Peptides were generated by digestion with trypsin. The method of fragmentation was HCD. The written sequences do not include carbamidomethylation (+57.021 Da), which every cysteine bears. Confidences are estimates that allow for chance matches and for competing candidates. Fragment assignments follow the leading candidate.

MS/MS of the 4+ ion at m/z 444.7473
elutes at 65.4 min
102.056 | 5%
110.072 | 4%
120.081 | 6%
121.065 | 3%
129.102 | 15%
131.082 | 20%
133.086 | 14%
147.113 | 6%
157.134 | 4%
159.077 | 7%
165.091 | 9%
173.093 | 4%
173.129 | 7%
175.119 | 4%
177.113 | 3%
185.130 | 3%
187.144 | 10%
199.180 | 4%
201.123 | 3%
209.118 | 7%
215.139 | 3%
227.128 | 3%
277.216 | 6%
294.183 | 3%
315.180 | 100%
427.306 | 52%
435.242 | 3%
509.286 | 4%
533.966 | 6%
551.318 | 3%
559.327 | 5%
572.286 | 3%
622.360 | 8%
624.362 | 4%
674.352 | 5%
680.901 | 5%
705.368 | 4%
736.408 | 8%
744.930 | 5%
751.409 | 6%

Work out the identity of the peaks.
{"y1": 147.113, "y2": 294.183, "y4": 551.318, "y5": 622.360, "y6": 736.408, "y10^2": 624.362, "y11^2": 680.901, "y12^2": 744.930, "b2": 159.077, "y1-H2O": 129.102, "a2": 131.082, "imm(E)": 102.056, "imm(F)": 120.081}

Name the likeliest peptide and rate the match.
SAEQLRIELNAEKFK
Match probability: 0.99

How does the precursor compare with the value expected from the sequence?
Using the theoretical m/z of 444.7467, one obtains an error of +1.3 ppm.

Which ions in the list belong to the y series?
y1, y2, y4, y5, y6, y10, y11 and y12.

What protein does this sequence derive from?
Wee1-like protein kinase (WEE1, P30291), residues 576 to 590.